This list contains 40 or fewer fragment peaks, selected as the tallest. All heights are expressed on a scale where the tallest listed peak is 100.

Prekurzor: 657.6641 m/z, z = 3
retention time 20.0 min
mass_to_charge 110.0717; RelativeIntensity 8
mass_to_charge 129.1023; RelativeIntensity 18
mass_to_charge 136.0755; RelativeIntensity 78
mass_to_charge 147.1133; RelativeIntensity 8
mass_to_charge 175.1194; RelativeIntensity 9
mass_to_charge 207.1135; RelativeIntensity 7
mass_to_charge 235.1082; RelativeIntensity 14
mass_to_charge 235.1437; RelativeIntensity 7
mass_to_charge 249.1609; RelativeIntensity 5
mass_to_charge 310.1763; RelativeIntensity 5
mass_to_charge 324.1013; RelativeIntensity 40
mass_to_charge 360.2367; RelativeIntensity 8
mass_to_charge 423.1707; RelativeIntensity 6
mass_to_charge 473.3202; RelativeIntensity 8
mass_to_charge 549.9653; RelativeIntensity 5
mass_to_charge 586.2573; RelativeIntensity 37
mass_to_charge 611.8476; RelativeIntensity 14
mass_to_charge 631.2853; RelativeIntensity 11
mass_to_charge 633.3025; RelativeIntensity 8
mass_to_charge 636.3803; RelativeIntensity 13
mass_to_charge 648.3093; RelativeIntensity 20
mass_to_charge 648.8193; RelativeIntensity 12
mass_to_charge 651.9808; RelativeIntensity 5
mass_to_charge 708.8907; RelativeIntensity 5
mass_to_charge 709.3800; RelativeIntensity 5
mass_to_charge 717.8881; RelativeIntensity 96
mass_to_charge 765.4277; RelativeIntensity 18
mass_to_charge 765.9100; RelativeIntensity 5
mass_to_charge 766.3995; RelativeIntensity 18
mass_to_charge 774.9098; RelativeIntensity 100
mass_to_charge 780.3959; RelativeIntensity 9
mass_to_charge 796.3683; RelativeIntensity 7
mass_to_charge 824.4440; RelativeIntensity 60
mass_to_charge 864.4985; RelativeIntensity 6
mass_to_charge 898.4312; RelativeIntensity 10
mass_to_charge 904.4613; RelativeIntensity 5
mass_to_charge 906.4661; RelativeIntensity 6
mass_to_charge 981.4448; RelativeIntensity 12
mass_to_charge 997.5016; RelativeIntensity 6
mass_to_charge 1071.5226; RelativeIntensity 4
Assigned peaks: 175.1194 y1 +R, 360.2367 y3 +KG, 473.3202 y4 +I, 636.3803 y5 +Y, 765.4277 y6 +E, 864.4985 y7 +V, 611.8476 y10++ +RTT, 717.8881 y12++ +PD, 774.9098 y13++ +N, 824.4440 y14++ +V, 549.9653 y14+++, 324.1013 b3 +CGY, 423.1707 b4 +V, 708.8907 y12-H2O++, 709.3800 y12-NH3++, 765.9100 y13-H2O++, 766.3995 y13-NH3++, 651.9808 precursor-NH3+++, 136.0755 Imm-Y
Possible peptides:
1. CGYVNPDRTTVEYIKGR | very high, 99%
Modifications: none; Formula: C85H135N25O27S; Calculated monoisotopic mass: 1969.9680 Da; Mass error: +1.3 ppm; Explained intensity: 69%; Bonds covered: 10 of 16; Protein: 3-isopropylmalate dehydratase large subunit (leuC, B2UPW8); Taxon: Akkermansia muciniphila

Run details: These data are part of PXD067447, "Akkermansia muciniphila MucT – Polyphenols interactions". Sample from Akkermansia muciniphila ATCC BAA-835. The sample: strain: MucT (ATCC BAA-835); material: cells; medium: basal medium; treatment: vehicle control; time: 12 h. Digestion was done with trypsin. How were the spectra acquired? On Orbitrap Exploris 480, using HCD.